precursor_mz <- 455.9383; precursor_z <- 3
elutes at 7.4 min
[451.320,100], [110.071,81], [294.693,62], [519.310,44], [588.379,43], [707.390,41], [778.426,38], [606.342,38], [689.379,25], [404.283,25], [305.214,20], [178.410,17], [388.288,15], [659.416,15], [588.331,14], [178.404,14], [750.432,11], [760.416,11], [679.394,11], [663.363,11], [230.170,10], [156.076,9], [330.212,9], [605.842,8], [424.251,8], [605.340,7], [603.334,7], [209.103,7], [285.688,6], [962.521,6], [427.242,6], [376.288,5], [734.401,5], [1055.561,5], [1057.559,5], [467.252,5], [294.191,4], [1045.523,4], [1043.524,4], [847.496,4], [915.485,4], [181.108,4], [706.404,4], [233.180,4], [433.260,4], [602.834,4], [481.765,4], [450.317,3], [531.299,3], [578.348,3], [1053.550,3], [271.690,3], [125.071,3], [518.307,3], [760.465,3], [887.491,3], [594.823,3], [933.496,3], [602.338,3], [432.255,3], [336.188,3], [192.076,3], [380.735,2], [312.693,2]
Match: (tmtpro)-VDSTAHK(tmtpro) - 99%
Modified residues: a TMTpro tag on the N-terminus and a TMTpro tag on K7
Calculated mass: 1364.7909 Da
Mass error: +1.6 ppm
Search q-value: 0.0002
Taxon: Homo sapiens
Observed mass: 1364.793 Da
Residues the ladder does not order: none
Fragment ions: 451.32 [y(1)], 110.07 [immonium H], 294.69 [y(2)++], 519.31 [b(2)], 588.38 [y(2)], 707.39 [b(4)], 778.43 [b(5)], 606.34 [b(3)], 689.38 [b(4)-H2O], 404.28 [b(1)], 305.21 [intact tag], 659.42 [y(3)], 588.33 [b(3)-H2O], 750.43 [a(5)], 760.42 [b(5)-H2O], 679.39 [a(4)], 330.21 [y(3)++], 424.25 [y(5)++], 209.10 [internal AH], 962.52 [y(6)], 376.29 [a(1)], 847.50 [y(5)], 915.49 [b(6)], 181.11 [internal AH-CO], 481.77 [y(6)++], 578.35 [a(3)], 760.47 [y(4)], 887.49 [a(6)], 380.74 [y(4)++]

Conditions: Derived from Homo sapiens. Digestion protease: trypsin. The mass spectrometer used was Orbitrap Fusion Lumos, with HCD as the fragmentation method.